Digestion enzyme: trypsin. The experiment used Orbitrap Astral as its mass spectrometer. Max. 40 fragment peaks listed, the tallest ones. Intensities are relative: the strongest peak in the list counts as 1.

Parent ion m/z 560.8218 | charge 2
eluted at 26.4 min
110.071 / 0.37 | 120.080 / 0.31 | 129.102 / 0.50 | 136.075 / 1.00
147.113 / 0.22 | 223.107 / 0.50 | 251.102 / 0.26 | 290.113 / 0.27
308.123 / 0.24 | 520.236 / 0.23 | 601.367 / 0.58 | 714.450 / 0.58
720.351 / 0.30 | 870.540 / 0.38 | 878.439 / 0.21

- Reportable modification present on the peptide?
  None.

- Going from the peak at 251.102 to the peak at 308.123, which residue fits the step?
  The gap is 57.021, which matches glycine (G), residue mass 57.021.

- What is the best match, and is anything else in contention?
  1. YSGVLGINIGK [0.99]

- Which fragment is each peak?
  129.102,y1-H2O
136.075,immonium Y
147.113,y1
223.107,a2
251.102,b2
290.113,b3-H2O
308.123,b3
601.367,y6
714.450,y7
870.540,y9